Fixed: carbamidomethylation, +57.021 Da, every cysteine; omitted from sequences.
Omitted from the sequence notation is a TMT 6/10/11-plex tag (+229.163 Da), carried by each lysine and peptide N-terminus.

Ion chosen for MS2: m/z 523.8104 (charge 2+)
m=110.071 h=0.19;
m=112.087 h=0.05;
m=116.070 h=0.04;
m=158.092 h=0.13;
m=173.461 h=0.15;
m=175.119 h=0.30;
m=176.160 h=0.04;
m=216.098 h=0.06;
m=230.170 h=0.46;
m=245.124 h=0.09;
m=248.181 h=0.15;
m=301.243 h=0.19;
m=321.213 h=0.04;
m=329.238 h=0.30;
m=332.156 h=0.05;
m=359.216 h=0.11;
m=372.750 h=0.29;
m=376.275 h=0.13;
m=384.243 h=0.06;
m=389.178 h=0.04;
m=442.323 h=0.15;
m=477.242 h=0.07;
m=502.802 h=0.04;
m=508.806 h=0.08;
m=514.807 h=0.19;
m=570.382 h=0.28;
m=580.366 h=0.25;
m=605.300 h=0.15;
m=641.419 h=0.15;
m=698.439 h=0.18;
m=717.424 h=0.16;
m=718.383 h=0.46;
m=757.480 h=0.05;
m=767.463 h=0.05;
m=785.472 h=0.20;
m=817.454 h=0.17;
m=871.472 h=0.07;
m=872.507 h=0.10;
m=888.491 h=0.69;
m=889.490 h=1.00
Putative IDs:
* VLQAGSSR, probability 0.99
Modifications: only the fixed ones | Theoretical neutral mass: 1045.6083 Da | Error: -2.0 ppm | Cleavages seen: 7 of 7 | Residues the ladder does not order: none
Peak labels:
175.12 y1
477.24 y5
605.30 y6
718.38 y7
329.24 b1
442.32 b2
570.38 b3
641.42 b4
698.44 b5
785.47 b6
872.51 b7
158.09 y1-NH3
245.12 y2-NH3
332.16 y3-NH3
389.18 y4-NH3
767.46 b6-H2O
301.24 a1
757.48 a6
514.81 precursor-H2O^2
216.10 int. AGS
112.09 immonium R-NH3
230.17 whole tag

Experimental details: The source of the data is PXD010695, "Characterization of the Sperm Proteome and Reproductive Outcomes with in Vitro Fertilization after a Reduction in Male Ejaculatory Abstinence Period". Sample origin: Homo sapiens. Conditions of this sample: material: sperm from semen; clinical group: normal. Protease used: trypsin. The mass spectrometer used was Orbitrap Fusion, with HCD as the fragmentation method.